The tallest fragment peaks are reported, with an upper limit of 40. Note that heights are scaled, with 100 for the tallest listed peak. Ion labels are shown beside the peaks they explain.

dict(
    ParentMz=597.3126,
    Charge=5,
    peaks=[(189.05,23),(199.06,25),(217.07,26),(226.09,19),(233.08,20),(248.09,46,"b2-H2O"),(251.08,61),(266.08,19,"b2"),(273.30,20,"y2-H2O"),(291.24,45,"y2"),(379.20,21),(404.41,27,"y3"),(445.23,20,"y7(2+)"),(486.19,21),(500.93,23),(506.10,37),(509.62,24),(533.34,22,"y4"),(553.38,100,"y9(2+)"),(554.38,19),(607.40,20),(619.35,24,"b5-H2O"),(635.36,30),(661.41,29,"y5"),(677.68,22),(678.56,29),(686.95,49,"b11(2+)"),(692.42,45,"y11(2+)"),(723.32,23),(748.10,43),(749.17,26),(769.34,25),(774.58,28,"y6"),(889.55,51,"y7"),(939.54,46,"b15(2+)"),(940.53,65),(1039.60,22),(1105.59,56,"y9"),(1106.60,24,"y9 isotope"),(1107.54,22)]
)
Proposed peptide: EK(+8.01)EELELLK(+8.01)EDVQDYSEDLQEIK(+8.01)K(+8.01)
Chance of being right: 99%
Chemical formula: C104[13C]24H208N22[15N]8O49; Error: -0.3 ppm; Matched intensity: 50%; Source protein: Mitochondrial proton/calcium exchanger protein (LETM1, O95202); Location: 565-588; Order not shown by the fragments: E1-K2, E3-D11, V12-Q13, D14-Y15, S16-E17

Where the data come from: This sample is of Homo sapiens origin. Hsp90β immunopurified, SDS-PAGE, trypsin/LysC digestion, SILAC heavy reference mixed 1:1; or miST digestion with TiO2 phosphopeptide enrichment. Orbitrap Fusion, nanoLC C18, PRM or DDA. Measurements were performed with Orbitrap Fusion as the instrument. Fragments were measured at unit resolution, so match them within 0.5 m/z.